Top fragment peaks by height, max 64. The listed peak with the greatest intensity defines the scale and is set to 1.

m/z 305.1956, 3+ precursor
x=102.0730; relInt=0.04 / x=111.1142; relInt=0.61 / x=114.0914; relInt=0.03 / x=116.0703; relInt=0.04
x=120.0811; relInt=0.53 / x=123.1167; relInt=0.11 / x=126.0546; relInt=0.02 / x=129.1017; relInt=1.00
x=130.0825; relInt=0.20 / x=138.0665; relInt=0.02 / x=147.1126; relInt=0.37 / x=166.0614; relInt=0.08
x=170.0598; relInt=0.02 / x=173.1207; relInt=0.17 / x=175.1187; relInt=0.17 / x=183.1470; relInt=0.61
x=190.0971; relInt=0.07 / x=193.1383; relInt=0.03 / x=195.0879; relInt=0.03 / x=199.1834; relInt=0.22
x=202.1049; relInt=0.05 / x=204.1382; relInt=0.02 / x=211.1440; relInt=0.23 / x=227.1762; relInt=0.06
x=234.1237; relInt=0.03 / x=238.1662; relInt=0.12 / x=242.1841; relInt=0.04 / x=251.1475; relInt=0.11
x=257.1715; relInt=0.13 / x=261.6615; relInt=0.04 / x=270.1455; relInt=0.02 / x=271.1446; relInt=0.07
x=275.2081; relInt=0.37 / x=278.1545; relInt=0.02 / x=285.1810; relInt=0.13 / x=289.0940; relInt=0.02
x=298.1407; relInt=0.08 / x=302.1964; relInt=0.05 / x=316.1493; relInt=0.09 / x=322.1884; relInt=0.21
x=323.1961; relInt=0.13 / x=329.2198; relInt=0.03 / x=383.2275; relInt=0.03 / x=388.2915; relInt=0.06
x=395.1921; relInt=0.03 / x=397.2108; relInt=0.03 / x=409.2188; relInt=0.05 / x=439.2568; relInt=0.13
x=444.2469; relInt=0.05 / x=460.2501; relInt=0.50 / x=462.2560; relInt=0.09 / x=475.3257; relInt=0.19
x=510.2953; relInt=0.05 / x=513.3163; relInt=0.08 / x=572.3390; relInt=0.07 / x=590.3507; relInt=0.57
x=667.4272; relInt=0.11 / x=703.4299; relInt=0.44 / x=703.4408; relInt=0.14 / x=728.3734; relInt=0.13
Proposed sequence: PILDSIKK (fairly confident, 90%); else LIPDIKSK (doubtful, 5%)
Another sequence also explains some of the peaks.
PTMs: none
Elemental formula: C42H76N10O12
Calculated mass: 912.5644 Da
Precursor error: +0.6 ppm
Precursor neutral mass: 912.565 Da
Residues whose order the peaks leave open: P1-I2
Marked peaks, assuming the first: 129.10: y1-H2O, 147.11: y1, 183.15: a2, 211.14: b2, 238.17: y4^2+, 275.21: y2, 298.14: LDS-H2O internal, 316.15: LDS internal, 329.22: SIK internal, 388.29: y3, 439.26: b4, 444.25: DSIK internal, 475.33: y4, 572.34: y5-H2O, 590.35: y5, 703.43: y6

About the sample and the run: Digest: trypsin.